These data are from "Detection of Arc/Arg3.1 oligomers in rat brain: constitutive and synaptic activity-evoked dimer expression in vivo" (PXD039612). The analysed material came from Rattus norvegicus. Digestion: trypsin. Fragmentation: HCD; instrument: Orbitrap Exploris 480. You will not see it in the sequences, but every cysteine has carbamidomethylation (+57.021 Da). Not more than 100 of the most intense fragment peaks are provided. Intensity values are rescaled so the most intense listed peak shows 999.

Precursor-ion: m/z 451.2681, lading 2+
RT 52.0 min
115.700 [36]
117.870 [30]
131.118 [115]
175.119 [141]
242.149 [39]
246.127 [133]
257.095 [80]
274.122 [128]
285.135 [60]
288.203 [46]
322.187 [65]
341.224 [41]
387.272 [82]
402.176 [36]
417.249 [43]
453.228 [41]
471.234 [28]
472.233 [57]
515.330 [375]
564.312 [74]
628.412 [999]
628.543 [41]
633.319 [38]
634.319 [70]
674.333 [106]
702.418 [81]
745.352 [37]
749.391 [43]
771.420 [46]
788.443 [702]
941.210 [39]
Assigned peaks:
ion	m/z
y1	175.12
y2	288.20
y3	387.27
y4	515.33
y5	628.41
y6	788.44
b2	274.12
y6-NH3	771.42
a2	246.13
LQ internal	242.15
Peptide call: LCLQVLR - 0.99
Explained intensity: 70% | Protein match: Ral GTPase-activating protein subunit beta (Ralgapb, P86410) | Position in protein: 140-146 | Species: Rattus norvegicus | Measured neutral mass: 900.522 Da | Order not fixed by the main ion series: none